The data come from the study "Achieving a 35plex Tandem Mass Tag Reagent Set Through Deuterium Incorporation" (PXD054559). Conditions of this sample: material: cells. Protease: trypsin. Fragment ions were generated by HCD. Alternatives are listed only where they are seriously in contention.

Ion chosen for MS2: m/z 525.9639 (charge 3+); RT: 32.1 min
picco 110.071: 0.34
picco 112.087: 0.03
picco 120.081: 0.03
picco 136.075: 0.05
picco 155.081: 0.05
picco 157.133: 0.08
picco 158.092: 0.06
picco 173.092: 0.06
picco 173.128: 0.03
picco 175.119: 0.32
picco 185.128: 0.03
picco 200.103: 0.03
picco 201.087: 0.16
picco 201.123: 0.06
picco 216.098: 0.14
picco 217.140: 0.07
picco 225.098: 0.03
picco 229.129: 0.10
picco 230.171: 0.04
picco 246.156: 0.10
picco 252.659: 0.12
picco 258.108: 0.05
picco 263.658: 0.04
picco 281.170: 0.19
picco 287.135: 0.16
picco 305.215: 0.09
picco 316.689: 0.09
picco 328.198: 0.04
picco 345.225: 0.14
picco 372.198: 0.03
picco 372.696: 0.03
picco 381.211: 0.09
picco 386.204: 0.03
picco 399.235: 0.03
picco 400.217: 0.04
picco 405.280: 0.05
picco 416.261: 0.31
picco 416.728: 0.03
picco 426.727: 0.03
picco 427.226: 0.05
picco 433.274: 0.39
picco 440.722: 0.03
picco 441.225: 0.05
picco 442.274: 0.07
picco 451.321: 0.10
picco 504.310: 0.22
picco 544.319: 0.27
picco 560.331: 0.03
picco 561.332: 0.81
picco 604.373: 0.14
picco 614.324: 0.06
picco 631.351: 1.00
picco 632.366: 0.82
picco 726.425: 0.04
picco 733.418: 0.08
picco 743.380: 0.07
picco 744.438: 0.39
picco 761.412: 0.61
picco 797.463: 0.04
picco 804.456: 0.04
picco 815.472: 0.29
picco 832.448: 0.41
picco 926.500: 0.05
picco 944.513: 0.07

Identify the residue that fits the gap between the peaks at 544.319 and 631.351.
A difference of 87.032 is observed; it matches serine (S), residue mass 87.032.

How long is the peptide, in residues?
Peptide length = 13 residues.

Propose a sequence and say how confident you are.
#1 (+304.21)-QAGAEALSQAVAR (prob. 0.99)

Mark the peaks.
{"112.087": "immonium R-NH3", "157.133": "int. AL-CO", "158.092": "y1-NH3", "173.092": "int. AE-CO", "173.128": "int. LS-CO", "175.119": "y1", "185.128": "int. AL", "200.103": "int. QA", "201.087": "int. AE", "201.123": "int. LS", "216.098": "int. SQ", "229.129": "y2-NH3", "246.156": "y2", "258.108": "int. GAE", "287.135": "int. SQA", "305.215": "tag ion", "328.198": "y3-NH3", "345.225": "y3", "386.204": "int. SQAV", "399.235": "y4-NH3", "400.217": "int. ALSQ", "405.280": "a1", "416.261": "y4", "433.274": "b1", "504.310": "b2", "544.319": "y5", "561.332": "b3", "604.373": "a4", "614.324": "y6-NH3", "631.351": "y6", "632.366": "b4", "726.425": "y7-H2O", "733.418": "a5", "744.438": "y7", "761.412": "b5", "797.463": "y8-H2O", "804.456": "a6", "815.472": "y8", "832.448": "b6", "926.500": "y9-H2O", "944.513": "y9"}

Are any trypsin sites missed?
No missed sites.

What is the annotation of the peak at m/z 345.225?
You are looking at y3 at m/z 345.225, which corresponds to the last 3 residues (VAR), charge 1+.